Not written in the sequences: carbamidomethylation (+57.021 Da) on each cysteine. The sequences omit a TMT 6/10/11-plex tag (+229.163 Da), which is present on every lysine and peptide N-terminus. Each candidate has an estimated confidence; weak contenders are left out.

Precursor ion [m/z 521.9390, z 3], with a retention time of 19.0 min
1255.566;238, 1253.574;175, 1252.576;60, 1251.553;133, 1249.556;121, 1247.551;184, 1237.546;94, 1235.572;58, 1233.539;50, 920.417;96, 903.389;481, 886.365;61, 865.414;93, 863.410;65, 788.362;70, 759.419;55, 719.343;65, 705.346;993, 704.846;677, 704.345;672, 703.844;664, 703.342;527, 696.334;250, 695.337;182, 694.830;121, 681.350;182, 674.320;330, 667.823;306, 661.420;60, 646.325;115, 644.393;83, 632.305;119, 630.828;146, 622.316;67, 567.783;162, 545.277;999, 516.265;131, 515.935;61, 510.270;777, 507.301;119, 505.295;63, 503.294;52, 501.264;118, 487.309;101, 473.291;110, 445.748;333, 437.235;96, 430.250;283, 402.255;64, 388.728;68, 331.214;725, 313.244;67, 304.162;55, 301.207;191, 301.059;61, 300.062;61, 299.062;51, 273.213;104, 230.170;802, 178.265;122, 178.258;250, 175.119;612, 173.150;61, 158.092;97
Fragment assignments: 175.119 -> y1 +R | 304.162 -> y2 +E | 661.420 -> y3 +K | 331.214 -> y3^2 | 388.728 -> y4^2 +D | 445.748 -> y5^2 +N | 510.270 -> y6^2 +E | 567.783 -> y7^2 +D | 632.305 -> y8^2 +E | 301.207 -> b1 +A | 430.250 -> b2 +E | 545.277 -> b3 +D | 674.320 -> b4 +E | 788.362 -> b5 +N | 903.389 -> b6 +D | 630.828 -> b7^2 +K | 158.092 -> y1-NH3 | 644.393 -> y3-NH3 | 759.419 -> y4-NH3 | 437.235 -> y5-NH3^2 | 501.264 -> y6-H2O^2 | 886.365 -> b6-NH3 | 622.316 -> b7-NH3^2 | 273.213 -> a1 | 402.255 -> a2 | 646.325 -> a4 | 515.935 -> p-H2O^3 | 516.265 -> p-NH3^3 | 473.291 -> DK internal | 487.309 -> KE internal | 230.170 -> intact tag
Best candidate: AEDENDKER
Probability: 0.99
Calculated mass: 1562.7942 Da; Error: +0.6 ppm; Explained intensity: 52%; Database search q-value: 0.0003; Source protein: Proteasome adapter and scaffold protein ECM29 (Ecpas, A0A9J7JAL6); Position in protein: 1677-1685; Order not shown by the fragments: none

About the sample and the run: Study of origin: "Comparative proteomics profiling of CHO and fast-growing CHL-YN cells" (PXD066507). Taxonomy: Cricetulus griseus. The sample: tmt channels: CHO-K1-IgG cells, CHL-YN-IgG cells, lung tissue (triplicates); fraction: 23. The peptides come from proteins digested with trypsin. Spectra were recorded on Orbitrap Fusion Lumos using HCD fragmentation.